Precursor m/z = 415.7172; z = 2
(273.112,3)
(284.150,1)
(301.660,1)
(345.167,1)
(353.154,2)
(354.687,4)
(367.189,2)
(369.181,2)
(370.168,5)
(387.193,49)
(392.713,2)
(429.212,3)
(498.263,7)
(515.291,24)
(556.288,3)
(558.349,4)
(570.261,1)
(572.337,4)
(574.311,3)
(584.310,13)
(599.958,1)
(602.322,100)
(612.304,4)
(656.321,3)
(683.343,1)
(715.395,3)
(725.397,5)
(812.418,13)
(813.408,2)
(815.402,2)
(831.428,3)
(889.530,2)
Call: DLSKPDR (very high, 98%)
Molecular formula: C34H59N11O13
Matched intensity: 74%
Bonds covered: 4 of 6
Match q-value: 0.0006
Neutral mass: 829.420 Da
Peptide ends: one end was not made by the enzyme
Stretches of unproven order: D1-L2, P5-D6
Annotated peaks:
ion	m/z
y3-H2O	369.181
y3-NH3	370.168
y3	387.193
y4-NH3	498.263
y4	515.291
y5-H2O	584.310
y5	602.322
b6	656.321

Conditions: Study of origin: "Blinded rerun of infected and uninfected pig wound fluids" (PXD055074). The sample derives from Sus scrofa domesticus. Sample conditions: material: wound fluid from dressing; time: 24 hours post infection (day 1); extract: endogenous peptides (30 kDa filtrate). Proteolysis was carried out with trypsin. These spectra were measured on timsTOF HT.